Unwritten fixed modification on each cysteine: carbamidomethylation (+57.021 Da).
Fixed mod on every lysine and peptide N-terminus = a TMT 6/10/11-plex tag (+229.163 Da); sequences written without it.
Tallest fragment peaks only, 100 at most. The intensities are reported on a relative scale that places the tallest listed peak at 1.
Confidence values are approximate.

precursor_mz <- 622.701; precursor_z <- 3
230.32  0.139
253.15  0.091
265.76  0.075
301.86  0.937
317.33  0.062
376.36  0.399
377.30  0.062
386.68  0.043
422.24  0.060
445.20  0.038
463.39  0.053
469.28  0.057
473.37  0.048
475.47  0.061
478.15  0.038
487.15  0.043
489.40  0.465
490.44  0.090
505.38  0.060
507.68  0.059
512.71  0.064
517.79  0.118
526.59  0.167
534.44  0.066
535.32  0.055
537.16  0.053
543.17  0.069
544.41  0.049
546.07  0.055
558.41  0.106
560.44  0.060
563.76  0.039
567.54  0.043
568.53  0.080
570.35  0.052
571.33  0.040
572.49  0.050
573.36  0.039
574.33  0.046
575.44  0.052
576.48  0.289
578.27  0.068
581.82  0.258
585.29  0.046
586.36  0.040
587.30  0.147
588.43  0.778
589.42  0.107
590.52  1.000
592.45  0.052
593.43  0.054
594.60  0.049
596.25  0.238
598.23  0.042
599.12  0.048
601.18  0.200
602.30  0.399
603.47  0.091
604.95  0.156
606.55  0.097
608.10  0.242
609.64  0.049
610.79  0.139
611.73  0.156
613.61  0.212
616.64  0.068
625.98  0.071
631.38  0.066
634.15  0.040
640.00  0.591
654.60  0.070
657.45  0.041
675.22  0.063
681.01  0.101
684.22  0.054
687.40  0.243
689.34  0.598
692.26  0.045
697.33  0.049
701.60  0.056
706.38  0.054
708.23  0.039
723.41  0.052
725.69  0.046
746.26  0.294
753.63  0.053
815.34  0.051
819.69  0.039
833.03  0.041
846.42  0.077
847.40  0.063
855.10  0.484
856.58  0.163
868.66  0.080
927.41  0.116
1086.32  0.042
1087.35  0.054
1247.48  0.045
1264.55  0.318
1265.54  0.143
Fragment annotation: y1 +K 376.36; y2 +L 489.40; y3 +V 588.43; y4 +V 687.40; y9 1264.55; b2 +RT 487.15; b3 +N[Deamidated] 602.30; b3++ 301.86; b7++ 526.59; b8++ +Q 590.52; b9++ +V 640.00; b11++ +VL 746.26; b3-NH3 585.29; a3 574.33; b4 or b10++ 689.34; y1 isotope 377.30; y2 isotope 490.44; b3 isotope 603.47; y9 isotope 1265.54
Peptide: RTN[Deamidated]STFNQVVLK
Conf.: 0.85
Runners-up: RTNSTFN[Deamidated]QVVLK - 0.10
Calculated mass: 1865.0776 Da
Share of listed intensity explained: 50%
From protein: Large ribosomal subunit protein eL18 (RPL18, Q07020)
Residues: 38-49
Species: Homo sapiens
Observed mass: 1865.081 Da
Order taken from the database: R1-T2, S4-N7

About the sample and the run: The sample comes from Homo sapiens. Cells and islets lysed, FASP digestion, TMT 11-plex labelling, offline basic pH reversed-phase fractionation into 12 fractions; nanoLC (Accucore C18, 2.5 h gradient) on Orbitrap Fusion with multi-notch SPS-MS3 quantification. The protein sample was treated with trypsin for digestion. Fragmentation: CID; instrument: Orbitrap Fusion. Fragment m/z values are accurate only to about 0.5.